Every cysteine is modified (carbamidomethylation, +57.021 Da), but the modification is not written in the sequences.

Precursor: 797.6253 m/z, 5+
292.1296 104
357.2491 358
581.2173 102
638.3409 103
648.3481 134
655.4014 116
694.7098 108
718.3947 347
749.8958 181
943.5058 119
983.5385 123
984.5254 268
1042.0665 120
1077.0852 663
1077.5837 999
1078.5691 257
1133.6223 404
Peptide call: GKPEHVHTLNGSGLAVGRTVAAILENYQQEDGSVVIPK - 60% / another sequence or form - 40%
Neutral mass: 3983.090 Da
Assignments:
- 357.2491: y3
- 943.5058: y9
- 648.3481: b6
- 749.8958: b15++
- 694.7098: b21+++
- 1077.0852: b22++
- 718.3947: b22+++
- 1133.6223: b23++
- 1078.5691: y20-H2O++
- 292.1296: internal YQ
- 1077.5837: b22++ 13C

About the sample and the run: Sample: Bacillus subtilis. Recorded for this sample: extract: phosphopeptide enrichment. Protein cleavage by trypsin. Instrument = TripleTOF 5600.